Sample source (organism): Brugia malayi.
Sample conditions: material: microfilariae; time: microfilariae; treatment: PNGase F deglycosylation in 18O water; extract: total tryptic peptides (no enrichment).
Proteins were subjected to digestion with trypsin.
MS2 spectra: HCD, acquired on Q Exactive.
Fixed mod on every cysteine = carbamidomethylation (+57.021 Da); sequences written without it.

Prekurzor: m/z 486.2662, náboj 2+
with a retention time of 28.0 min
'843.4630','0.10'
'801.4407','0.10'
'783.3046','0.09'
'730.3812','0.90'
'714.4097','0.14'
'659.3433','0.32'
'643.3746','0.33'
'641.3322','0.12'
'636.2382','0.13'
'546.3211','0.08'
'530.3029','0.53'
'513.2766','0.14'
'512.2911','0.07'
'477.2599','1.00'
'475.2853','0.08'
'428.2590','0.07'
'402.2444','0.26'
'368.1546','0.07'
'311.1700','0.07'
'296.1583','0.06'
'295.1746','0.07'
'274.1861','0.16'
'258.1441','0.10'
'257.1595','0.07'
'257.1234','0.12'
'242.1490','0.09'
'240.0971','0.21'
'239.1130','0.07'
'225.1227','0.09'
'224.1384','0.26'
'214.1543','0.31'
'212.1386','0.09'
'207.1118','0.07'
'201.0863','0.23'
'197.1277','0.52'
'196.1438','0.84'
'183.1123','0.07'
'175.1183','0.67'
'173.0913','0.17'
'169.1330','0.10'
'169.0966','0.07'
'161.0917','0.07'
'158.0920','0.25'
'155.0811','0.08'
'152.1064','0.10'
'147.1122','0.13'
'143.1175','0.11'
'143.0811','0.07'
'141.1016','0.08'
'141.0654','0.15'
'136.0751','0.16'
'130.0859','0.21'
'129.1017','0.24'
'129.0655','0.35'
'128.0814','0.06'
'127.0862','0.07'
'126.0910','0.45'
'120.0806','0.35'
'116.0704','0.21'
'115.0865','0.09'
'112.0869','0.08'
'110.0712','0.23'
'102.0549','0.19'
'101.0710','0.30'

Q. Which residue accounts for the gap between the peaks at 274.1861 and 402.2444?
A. The residue matching the gap of 128.0583 is glutamine (Q), residue mass 128.0586.

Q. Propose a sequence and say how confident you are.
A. QLAEQQVR
Probability: 99%

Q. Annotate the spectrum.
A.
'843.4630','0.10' y(7)
'801.4407','0.10' ?
'783.3046','0.09' ?
'730.3812','0.90' y(6)
'714.4097','0.14' ?
'659.3433','0.32' y(5)
'643.3746','0.33' ?
'641.3322','0.12' y(5)-H2O
'636.2382','0.13' ?
'546.3211','0.08' ?
'530.3029','0.53' y(4)
'513.2766','0.14' y(4)-NH3
'512.2911','0.07' y(4)-H2O
'477.2599','1.00' precursor-H2O++
'475.2853','0.08' ?
'428.2590','0.07' ?
'402.2444','0.26' y(3)
'368.1546','0.07' ?
'311.1700','0.07' ?
'296.1583','0.06' b(3)-NH3
'295.1746','0.07' b(3)-H2O
'274.1861','0.16' y(2)
'258.1441','0.10' ?
'257.1595','0.07' y(2)-NH3
'257.1234','0.12' int. QQ
'242.1490','0.09' b(2)
'240.0971','0.21' ?
'239.1130','0.07' ?
'225.1227','0.09' b(2)-NH3
'224.1384','0.26' b(2)-H2O
'214.1543','0.31' a(2)
'212.1386','0.09' ?
'207.1118','0.07' ?
'201.0863','0.23' int. AE
'197.1277','0.52' ?
'196.1438','0.84' ?
'183.1123','0.07' ?
'175.1183','0.67' y(1)
'173.0913','0.17' int. AE-CO
'169.1330','0.10' ?
'169.0966','0.07' ?
'161.0917','0.07' ?
'158.0920','0.25' y(1)-NH3
'155.0811','0.08' ?
'152.1064','0.10' ?
'147.1122','0.13' ?
'143.1175','0.11' ?
'143.0811','0.07' ?
'141.1016','0.08' ?
'141.0654','0.15' ?
'136.0751','0.16' ?
'130.0859','0.21' ?
'129.1017','0.24' ?
'129.0655','0.35' ?
'128.0814','0.06' ?
'127.0862','0.07' ?
'126.0910','0.45' ?
'120.0806','0.35' ?
'116.0704','0.21' ?
'115.0865','0.09' ?
'112.0869','0.08' imm. R-NH3
'110.0712','0.23' ?
'102.0549','0.19' imm. E
'101.0710','0.30' a(1)

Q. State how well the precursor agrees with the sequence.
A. Referenced to the computed m/z of 486.2671, the error is -1.8 ppm.

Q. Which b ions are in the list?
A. b2.

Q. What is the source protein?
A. MICOS complex subunit MIC60 (Bma-immt-1, A0A4E9EU79), residues 344 to 351 (shared; other genes: 1).

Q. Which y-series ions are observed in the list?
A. y1, y2, y3, y4, y5, y6 and y7.